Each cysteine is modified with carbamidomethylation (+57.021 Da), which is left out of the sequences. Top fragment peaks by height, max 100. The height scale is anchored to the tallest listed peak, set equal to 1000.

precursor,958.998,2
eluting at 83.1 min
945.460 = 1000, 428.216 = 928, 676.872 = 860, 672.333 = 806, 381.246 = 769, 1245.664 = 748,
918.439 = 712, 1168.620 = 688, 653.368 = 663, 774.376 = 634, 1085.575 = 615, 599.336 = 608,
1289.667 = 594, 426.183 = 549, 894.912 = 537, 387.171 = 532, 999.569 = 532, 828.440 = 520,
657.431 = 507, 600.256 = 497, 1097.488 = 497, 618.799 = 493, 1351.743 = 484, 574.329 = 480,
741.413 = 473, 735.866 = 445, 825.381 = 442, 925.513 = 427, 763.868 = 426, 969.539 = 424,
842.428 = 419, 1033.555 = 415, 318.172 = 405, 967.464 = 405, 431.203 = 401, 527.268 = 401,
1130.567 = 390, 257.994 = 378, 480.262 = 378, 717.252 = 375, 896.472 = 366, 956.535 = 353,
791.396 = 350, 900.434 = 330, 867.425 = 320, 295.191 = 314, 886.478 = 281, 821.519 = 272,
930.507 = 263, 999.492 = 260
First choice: no reliable match
Neutral mass: 1915.981 Da

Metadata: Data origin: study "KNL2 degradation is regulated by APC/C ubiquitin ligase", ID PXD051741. Derived from Arabidopsis thaliana. The sample: extract: IgG bead affinity purification, in-gel tryptic digest. Digested with trypsin. Analysis was carried out on maXis.